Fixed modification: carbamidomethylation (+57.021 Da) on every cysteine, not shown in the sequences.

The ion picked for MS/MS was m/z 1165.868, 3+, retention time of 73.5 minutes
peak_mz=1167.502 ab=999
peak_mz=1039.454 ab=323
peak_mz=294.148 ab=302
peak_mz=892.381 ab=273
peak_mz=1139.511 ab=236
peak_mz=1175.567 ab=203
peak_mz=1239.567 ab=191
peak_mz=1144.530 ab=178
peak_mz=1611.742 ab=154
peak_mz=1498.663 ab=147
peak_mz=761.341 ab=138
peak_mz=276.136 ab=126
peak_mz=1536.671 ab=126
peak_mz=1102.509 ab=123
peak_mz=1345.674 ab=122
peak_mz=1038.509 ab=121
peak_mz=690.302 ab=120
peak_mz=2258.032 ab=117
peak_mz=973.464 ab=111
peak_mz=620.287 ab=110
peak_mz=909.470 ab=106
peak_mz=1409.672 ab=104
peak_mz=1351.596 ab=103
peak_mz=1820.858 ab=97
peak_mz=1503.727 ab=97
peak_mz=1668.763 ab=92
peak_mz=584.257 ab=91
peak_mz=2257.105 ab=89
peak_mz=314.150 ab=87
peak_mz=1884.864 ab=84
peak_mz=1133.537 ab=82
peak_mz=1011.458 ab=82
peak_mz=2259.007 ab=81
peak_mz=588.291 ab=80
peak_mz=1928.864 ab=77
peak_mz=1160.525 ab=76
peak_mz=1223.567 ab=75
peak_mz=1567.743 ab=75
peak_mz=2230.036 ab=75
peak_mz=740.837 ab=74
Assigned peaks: 294.148 is y2+ +M[Oxidation]K, 973.464 is y8+, 1102.509 is y9+ +E, 1239.567 is y10+ +H, 620.287 is y10++, 1409.672 is y12+ +GI, 1567.743 is y14+ +SA, 690.302 is b5+, 761.341 is b6+ +A, 892.381 is b7+ +M, 1039.454 is b8+ +F, 1167.502 is b9+ +Q, 584.257 is b9++, 1351.596 is b11+ +PS, 1498.663 is b12+ +F, 1611.742 is b13+ +L, 1668.763 is b14+ +G, 1928.864 is b16+ +ME, 276.136 is y2-H2O+, 909.470 is y8-CH4SO+, 1038.509 is y9-CH4SO+, 1175.567 is y10-CH4SO+, 588.291 is y10-CH4SO++, 1345.674 is y12-CH4SO+, 1820.858 is y17-CH4SO+, 1536.671 is b27-NH3++, 1011.458 is a8+, 1139.511 is a9+, 1144.530 is p-CH4SO+++
Possible identities: {"FRCPEAMFQPSFLGMESAGIHETTYNSIM[Oxidation]K": 0.99}
Modifications: oxidation on M29
Elemental formula: C153H231N39O47S4
Calculated monoisotopic mass: 3494.5767 Da
Share of listed intensity explained: 84%
Backbone bonds with an ion: 15 of 29
Measured neutral mass: 3494.582 Da
Order not shown by the fragments: F1-E5, P10-S11, M15-E16, S17-A18, G19-I20, T23-I28, M29-K30

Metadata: The sample derives from Dreissena polymorpha. Protease for the digest: trypsin. MS instrument: Q Exactive.